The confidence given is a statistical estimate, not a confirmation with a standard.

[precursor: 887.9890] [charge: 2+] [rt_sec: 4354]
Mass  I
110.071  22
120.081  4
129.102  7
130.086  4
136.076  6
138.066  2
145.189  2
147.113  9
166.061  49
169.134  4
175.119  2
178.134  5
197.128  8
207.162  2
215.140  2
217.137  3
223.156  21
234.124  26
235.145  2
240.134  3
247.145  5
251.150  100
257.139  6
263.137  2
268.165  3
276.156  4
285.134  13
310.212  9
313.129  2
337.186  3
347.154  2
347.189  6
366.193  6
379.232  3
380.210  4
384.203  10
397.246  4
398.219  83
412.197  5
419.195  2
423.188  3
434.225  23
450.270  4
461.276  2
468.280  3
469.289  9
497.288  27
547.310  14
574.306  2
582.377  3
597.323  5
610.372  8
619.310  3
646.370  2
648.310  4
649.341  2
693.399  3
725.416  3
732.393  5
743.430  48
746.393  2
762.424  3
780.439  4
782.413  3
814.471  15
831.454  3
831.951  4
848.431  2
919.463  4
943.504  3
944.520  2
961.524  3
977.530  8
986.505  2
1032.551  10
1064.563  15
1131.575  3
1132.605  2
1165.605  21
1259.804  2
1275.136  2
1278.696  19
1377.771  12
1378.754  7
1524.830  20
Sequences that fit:
  IHFVLTSYAPVISAEK: 99%
Modifications: none
Chemical formula: C84H131N19O23
Precursor mass error: -1.7 ppm
Share of listed intensity explained: 78%
Backbone bonds with an ion: 15 of 15
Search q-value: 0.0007
Order taken from the database: none
Interpreted peaks: 147.113 = y1+; 276.156 = y2+; 347.189 = y3+; 434.225 = y4+; 547.310 = y5+; 646.370 = y6+; 743.430 = y7+; 814.471 = y8+; 977.530 = y9+; 1064.563 = y10+; 1165.605 = y11+; 1278.696 = y12+; 1377.771 = y13+; 1524.830 = y14+; 831.454 = y15++; 251.150 = b2+; 398.219 = b3+; 497.288 = b4+; 610.372 = b5+; 961.524 = b8+; 1032.551 = b9+; 129.102 = y1-H2O+; 130.086 = y1-NH3+; 725.416 = y7-H2O+; 574.306 = y11-H2O++; 380.210 = b3-H2O+; 780.439 = b7-H2O+; 943.504 = b8-H2O+; 223.156 = a2+; 469.289 = a4+; 582.377 = a5+; 169.134 = PV-CO internal; 197.128 = PV internal; 215.140 = LT internal; 247.145 = FV internal; 257.139 = HF-CO internal; 268.165 = APV internal; 285.134 = HF internal; 310.212 = PVI internal; 384.203 = HFV internal; 397.246 = PVIS internal; 419.195 = SYAP internal; 423.188 = TSYA internal; 461.276 = FVLT internal; 468.280 = PVISA internal; 597.323 = PVISAE internal; 110.071 = imm(H); 120.081 = imm(F); 136.076 = imm(Y); 831.951 = y15++ isotope

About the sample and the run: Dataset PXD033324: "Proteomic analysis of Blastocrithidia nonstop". Proteomic analysis of the trypanosomatid Blastocrithidia nonstop (strain p57), which uses an unusual genetic code, was carried out to confirm that in-frame stop codons are translated. there are no comparison groups. The sample: organism: Blastocrithidia nonstop; strain: p57; material: cells; extract: tryptic peptides (FASP). Cleaved with trypsin. Mass spectrometer LTQ Orbitrap Elite, fragmentation HCD.